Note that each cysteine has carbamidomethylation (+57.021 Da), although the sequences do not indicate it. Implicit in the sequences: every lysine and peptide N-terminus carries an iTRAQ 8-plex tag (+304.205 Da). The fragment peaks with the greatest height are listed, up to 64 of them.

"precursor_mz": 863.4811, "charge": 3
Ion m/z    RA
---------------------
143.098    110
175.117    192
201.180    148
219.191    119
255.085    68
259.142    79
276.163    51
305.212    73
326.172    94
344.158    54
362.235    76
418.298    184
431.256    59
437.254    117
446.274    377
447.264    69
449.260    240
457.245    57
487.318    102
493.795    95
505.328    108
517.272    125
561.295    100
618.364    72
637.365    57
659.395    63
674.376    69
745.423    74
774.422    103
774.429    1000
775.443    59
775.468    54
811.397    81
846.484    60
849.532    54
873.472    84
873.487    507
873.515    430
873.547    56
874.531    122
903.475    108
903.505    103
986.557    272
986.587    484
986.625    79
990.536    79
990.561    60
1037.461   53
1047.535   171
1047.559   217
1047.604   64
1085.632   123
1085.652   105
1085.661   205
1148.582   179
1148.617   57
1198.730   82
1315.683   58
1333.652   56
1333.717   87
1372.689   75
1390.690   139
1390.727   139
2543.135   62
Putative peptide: GSPLDVLVIGGGATGSGTALDAVTR
Confidence: 99%
Modifications: only the fixed ones; Theoretical neutral mass: 2587.4124 Da; Precursor error: +3.5 ppm; Intensity explained: 52%; Cleavages seen: 20 of 24; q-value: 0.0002; From protein: Glycerol-3-phosphate dehydrogenase (Ahy_A09g041408, A0A445BCQ0); Residues: 71-95; Precursor neutral mass: 2587.421 Da
Assignments: y1 175.117 | y2-17 259.142 | y2 276.163 | cleaved tag 305.212 | b1 362.235 | b2-18 431.256 | y4 446.274 | b2 449.260 | y5 561.295 | b4 659.395 | y6 674.376 | y7 745.423 | b5 774.429 | y8 846.484 | b6 873.487 | y9 903.475 | b7 986.587 | y10 990.536 | y11 1047.535 | b8 1085.652 | y12 1148.582 | b9 1198.730 | y15-18 1315.683 | y15 1333.652 | y16-18 1372.689 | y16 1390.690

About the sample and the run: The sample was obtained from Arachis hypogaea. Sample details: run type: fraction series; material: shell; extract: high-pH reversed-phase peptide fraction; itraq channels: mixed treatment conditions. For digestion, trypsin was used. These spectra were measured on TripleTOF 5600.